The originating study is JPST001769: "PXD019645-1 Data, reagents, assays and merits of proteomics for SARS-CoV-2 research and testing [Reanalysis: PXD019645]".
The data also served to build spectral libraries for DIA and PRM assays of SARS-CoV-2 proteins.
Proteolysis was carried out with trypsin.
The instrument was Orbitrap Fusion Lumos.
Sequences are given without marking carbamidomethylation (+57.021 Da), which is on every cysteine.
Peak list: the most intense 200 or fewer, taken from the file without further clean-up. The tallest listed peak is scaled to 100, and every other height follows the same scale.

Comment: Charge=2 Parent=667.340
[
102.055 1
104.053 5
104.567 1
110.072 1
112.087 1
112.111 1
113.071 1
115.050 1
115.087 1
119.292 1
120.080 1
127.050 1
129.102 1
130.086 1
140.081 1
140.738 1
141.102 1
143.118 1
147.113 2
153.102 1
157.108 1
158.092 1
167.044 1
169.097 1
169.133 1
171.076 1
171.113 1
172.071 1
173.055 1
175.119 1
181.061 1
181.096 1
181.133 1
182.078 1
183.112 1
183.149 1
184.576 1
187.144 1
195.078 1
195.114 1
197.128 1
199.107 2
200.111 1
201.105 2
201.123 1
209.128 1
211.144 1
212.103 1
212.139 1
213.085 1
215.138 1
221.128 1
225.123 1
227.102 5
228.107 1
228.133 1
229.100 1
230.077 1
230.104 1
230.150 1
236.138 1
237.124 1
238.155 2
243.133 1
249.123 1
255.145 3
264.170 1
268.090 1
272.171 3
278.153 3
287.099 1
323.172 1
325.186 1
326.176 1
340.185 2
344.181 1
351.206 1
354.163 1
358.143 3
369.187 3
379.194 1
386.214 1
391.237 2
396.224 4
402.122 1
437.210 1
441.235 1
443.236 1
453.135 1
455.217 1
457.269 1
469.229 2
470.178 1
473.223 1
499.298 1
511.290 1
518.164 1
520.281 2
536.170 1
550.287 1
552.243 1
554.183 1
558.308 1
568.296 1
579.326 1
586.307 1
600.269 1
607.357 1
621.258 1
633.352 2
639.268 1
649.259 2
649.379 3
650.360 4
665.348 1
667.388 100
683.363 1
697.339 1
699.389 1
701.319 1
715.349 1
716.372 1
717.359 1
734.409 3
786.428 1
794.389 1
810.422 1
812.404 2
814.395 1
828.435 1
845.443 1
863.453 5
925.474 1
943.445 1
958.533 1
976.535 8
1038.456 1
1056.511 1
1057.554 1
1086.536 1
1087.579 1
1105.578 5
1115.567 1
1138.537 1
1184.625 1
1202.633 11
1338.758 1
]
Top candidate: MPELETLEIMK, probability 0.99
PTMs: none
Share of listed intensity explained: 31%
Cleavages seen: 10 of 10
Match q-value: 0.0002
Peak annotations: 1202.633 y10+ | 976.535 y8+ | 1105.578 y9+ | 863.453 y7+ | 227.102 PE internal | 104.053 imm M | 358.143 b3+ | 734.409 y6+ | 278.153 y2+ | 199.107 PE-CO internal | 147.113 y1+ | 340.185 PEL internal | 391.237 y3+ | 520.281 y4+ | 469.229 PELE internal | 201.105 a2+ | 344.181 LET internal | 1087.579 y9-H2O+ | 229.100 b2+ | 129.102 y1-H2O+ | 243.133 EL internal | 943.445 b8+ | 1184.625 y10-H2O+ | 473.223 ELET internal | 215.138 TL internal | 130.086 y1-NH3+ | 845.443 y7-H2O+ | 197.128 TL-H2O internal | 102.055 imm E | 683.363 PELETL internal | 600.269 b5+ | 187.144 TL-CO internal | 228.107 PE internal isotope | 701.319 b6+ | 814.395 b7+ | 225.123 EL-H2O internal | 958.533 y8-H2O+ | 200.111 PE-CO internal isotope | 230.104 b2+ isotope